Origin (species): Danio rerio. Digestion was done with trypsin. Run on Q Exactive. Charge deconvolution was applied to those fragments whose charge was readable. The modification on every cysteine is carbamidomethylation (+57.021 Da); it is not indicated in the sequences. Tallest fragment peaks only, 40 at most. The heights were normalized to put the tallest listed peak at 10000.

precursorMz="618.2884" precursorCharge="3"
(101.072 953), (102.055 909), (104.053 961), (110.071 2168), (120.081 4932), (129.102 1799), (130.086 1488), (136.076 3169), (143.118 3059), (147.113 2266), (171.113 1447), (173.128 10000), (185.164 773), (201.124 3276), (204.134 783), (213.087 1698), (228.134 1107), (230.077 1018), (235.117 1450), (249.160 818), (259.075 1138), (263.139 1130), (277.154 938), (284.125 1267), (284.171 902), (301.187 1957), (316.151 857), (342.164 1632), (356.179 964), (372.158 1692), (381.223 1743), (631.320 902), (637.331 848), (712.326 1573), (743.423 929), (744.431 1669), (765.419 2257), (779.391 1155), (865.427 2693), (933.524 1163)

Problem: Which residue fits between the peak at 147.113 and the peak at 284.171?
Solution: Gap: 137.058 | Match: histidine (H) | Residue mass: 137.059

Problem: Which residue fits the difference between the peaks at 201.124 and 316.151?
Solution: Gap 115.027: aspartate (D), residue mass 115.027.

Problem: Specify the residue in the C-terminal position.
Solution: Lysine, written K.

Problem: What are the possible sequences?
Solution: SLDNPDAFQSFYSPHK (confidence 99%)

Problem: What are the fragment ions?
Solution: 173.128 [a2]; 120.081 [imm(F)]; 201.124 [b2]; 136.076 [imm(Y)]; 865.427 [y7]; 147.113 [y1]; 110.071 [imm(H)]; 129.102 [y1-18]; 381.223 [y3]; 213.087 [internal PD]; 712.326 [y12^2+]; 130.086 [y1-17]; 235.117 [internal PH]; 284.125 [internal PDA]; 230.077 [internal DN]; 101.072 [imm(Q)]; 284.171 [y2]; 631.320 [y5]; 316.151 [b3]

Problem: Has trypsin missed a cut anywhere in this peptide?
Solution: Missed cleavages: none.

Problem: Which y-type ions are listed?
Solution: y1, y2, y3, y5, y7 and y12.

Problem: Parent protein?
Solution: Syntaxin-binding protein 1 (stxbp1a, A0A0R4IQM9), residues 146 to 161.